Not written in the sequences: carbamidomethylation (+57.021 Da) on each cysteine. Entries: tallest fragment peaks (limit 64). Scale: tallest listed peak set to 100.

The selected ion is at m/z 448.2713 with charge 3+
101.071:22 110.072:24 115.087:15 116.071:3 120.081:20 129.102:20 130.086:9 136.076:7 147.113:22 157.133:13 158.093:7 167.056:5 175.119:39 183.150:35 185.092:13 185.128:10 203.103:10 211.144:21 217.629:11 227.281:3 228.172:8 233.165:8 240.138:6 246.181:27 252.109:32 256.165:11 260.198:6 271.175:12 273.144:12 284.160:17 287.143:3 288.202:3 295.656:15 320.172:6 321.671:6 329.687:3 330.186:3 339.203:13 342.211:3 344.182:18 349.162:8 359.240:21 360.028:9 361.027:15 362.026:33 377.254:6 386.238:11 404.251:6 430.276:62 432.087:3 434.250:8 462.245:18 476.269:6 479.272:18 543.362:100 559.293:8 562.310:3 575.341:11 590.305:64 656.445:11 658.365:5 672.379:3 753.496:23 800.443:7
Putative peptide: GGHPLQPLLAALR
ID confidence: confident, 99%
Lower-ranked matches: none found
Modifications: none | Elemental formula: C61H103N19O15 | Monoisotopic mass: 1341.7881 Da | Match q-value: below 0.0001 | Protein: histidine kinase (MXAN_6735, Q1CXM1) | Residues: 91-103 | Measured neutral mass: 1341.792 Da
Assignments: 101.071: Imm-Q, 110.072: Imm-H, 157.133: LA-28 internal, 158.093: y1-17, 175.119: y1, 183.150: PL-28 internal, 185.128: LA internal, 211.144: PL internal, 252.109: b3, 256.165: LAA internal, 271.175: y2-17, 287.143: b6-17(2+), 288.202: y2, 295.656: b6(2+), 339.203: PLQ internal, 342.211: y3-17, 344.182: b7(2+), 349.162: b4, 359.240: y3, 377.254: y7(2+), 430.276: y4, 434.250: a5, 462.245: b5, 543.362: y5, 562.310: a6, 590.305: b6, 656.445: y6, 753.496: y7, 800.443: b8

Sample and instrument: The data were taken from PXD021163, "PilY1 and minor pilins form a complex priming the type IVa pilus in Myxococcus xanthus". Taxon: Myxococcus xanthus DK 1622. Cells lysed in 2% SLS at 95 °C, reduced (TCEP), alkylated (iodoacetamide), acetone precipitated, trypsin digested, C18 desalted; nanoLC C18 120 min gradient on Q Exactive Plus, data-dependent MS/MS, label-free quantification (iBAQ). Recorded for this sample: strain: DK1622 derivative. Digestion of the proteins employed trypsin.